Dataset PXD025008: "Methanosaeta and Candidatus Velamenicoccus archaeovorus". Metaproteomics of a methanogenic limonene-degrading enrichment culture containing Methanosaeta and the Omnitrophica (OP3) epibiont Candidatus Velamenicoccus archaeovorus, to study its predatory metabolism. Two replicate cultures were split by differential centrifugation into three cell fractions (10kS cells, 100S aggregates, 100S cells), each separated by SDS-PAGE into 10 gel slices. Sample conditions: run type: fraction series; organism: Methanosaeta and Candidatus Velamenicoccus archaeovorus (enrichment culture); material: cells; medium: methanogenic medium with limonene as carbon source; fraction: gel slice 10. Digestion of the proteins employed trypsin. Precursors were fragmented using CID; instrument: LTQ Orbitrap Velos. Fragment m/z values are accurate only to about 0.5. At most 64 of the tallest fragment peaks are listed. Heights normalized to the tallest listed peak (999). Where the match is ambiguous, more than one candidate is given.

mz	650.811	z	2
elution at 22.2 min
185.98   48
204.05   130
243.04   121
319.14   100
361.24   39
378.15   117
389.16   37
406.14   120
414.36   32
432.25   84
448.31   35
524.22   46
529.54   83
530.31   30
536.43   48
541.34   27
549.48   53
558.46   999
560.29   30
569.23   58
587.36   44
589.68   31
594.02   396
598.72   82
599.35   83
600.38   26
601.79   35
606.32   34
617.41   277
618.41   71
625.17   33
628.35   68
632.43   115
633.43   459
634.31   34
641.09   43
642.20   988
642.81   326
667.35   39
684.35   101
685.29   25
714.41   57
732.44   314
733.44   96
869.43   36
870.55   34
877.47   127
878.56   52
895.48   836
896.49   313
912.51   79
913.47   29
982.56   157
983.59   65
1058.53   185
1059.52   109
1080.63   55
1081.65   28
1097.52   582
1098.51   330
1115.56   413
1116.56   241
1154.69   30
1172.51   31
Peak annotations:
204.05 → y2
319.14 → y3
432.25 → y4
560.29 → y5
617.41 → y6
732.44 → y7
895.48 → y8
448.31 → y8²⁺
1058.53 → y9
1115.56 → y10
558.46 → y10²⁺
594.02 → y11²⁺
243.04 → b3
406.14 → b4
569.23 → b5
684.35 → b6
869.43 → b8
982.56 → b9
1097.52 → b10
599.35 → y6-H2O
714.41 → y7-H2O
877.47 → y8-H2O
389.16 → b4-NH3
667.35 → b6-NH3
1080.63 → b10-NH3
378.15 → a4
541.34 → a5
642.20 → precursor-H2O²⁺
618.41 → y6 M+1
685.29 → b6 M+1
733.44 → y7 M+1
878.56 → y8-H2O M+1
896.49 → y8 M+1
983.59 → b9 M+1
1059.52 → y9 M+1
1081.65 → b10-NH3 M+1
1098.51 → b10 M+1
1116.56 → y10 M+1
Best candidate: NAGYYDGKIDGK
Posterior probability: 0.99
Close rivals: none
Modifications: none; Calculated monoisotopic mass: 1299.6095 Da; Bonds covered: 10 of 11; Neutral mass: 1299.607 Da; Stretches of unproven order: G11-K12